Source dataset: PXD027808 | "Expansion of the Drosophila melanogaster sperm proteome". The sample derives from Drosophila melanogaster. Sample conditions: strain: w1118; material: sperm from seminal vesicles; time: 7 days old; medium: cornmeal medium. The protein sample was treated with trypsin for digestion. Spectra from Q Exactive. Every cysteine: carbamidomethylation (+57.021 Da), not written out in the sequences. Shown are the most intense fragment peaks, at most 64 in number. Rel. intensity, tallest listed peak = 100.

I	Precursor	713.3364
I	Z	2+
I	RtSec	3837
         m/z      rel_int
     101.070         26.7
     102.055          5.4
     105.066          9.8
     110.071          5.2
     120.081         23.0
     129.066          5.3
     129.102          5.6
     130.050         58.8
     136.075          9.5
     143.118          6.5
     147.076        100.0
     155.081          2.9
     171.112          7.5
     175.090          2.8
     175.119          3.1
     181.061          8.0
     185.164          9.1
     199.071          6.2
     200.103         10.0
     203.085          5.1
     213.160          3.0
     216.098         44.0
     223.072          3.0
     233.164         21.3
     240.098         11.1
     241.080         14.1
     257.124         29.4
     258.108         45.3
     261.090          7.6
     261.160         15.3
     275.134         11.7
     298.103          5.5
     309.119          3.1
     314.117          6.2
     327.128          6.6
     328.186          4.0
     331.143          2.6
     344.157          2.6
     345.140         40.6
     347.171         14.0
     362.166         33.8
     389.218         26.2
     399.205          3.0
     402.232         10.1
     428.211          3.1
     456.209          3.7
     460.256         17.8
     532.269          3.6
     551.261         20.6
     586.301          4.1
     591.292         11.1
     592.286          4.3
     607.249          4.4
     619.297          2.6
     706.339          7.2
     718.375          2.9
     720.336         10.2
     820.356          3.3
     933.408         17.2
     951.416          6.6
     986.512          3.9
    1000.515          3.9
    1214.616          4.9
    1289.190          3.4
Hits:
1) IFQAMESSGISQQ, secure
PTMs: none
Formula: C60H96N16O22S
Precursor error: -1.6 ppm
Stretches of unproven order: I1-F2
Marked peaks:
147.08: y1
275.13: y2
362.17: y3
532.27: y5
619.30: y6
706.34: y7
261.16: b2
389.22: b3
460.26: b4
591.29: b5
720.34: b6
951.42: b9
129.07: y1-H2O
130.05: y1-NH3
257.12: y2-H2O
258.11: y2-NH3
344.16: y3-H2O
345.14: y3-NH3
933.41: b9-H2O
233.16: a2
143.12: GI-CO internal
171.11: GI internal
175.09: AM-CO internal
200.10: QA internal
203.09: AM internal
216.10: SQ internal
261.09: ME internal
331.14: QAM internal
347.17: FQA internal
101.07: imm Q
102.06: imm E
120.08: imm F